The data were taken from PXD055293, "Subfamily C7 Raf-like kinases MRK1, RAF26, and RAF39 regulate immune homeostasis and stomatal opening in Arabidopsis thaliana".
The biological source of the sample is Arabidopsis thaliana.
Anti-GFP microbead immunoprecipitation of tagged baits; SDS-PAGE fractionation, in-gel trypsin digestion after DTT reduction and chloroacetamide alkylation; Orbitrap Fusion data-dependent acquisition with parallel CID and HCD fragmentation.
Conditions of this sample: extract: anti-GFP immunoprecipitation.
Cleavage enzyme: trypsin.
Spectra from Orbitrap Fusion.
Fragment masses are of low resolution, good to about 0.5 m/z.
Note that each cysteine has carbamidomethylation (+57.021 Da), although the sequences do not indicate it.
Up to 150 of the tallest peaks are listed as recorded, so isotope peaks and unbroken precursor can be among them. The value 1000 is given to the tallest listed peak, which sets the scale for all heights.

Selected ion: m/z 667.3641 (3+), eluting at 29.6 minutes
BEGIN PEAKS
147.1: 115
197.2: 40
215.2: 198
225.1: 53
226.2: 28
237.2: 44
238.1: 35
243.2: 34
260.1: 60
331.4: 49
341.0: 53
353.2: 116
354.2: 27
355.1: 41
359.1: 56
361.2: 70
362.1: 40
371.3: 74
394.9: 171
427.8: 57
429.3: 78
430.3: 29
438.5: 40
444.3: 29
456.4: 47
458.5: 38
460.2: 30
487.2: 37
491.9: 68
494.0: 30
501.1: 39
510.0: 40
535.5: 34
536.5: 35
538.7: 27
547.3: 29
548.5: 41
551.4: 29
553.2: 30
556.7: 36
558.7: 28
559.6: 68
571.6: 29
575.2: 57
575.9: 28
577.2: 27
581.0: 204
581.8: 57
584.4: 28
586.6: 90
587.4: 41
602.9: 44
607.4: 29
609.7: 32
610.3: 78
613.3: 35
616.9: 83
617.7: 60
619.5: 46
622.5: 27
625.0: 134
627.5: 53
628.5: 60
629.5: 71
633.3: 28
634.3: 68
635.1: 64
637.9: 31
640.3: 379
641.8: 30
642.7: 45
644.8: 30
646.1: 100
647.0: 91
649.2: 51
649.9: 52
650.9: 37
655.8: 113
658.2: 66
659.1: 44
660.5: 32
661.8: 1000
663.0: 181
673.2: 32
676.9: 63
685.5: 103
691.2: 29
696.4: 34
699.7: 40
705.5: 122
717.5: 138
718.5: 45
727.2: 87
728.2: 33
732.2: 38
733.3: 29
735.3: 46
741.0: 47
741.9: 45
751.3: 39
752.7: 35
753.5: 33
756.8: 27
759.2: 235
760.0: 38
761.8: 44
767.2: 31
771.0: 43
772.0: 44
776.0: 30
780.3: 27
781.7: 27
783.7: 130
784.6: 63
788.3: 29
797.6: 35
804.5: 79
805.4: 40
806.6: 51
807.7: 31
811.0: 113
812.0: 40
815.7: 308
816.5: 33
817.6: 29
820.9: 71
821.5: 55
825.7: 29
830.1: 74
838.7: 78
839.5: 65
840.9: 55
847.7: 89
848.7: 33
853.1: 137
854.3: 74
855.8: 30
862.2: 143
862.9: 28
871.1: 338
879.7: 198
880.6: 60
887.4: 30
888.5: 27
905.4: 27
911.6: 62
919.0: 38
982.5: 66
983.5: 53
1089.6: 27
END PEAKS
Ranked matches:
  EIQIM[+15.9949]HHLAGHGSIVTIK (0.99)
Modified residues: oxidation on M5
Monoisotopic mass: 1999.0673 Da
Error: +1.6 ppm
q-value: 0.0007
Precursor neutral mass: 1999.070 Da
Order not shown by the fragments: E1-I2, G10-H11, S13-V15
Annotated peaks: b16 2+ at 871.1; y15 2+ at 815.7; y14 2+ at 759.2; y16 2+ at 879.7; a2 at 215.2; b16-H2O 2+ at 862.2; y7 at 717.5; b13-H2O 2+ at 705.5; b3-H2O at 353.2; y1 at 147.1; y13 2+ at 685.5; y12 2+ at 616.9; y3 at 361.2; y10 at 982.5; y9 at 911.6; y2 at 260.1; y7 M+1 at 718.5; y6 at 660.5; b7 at 905.4; b9 at 1089.6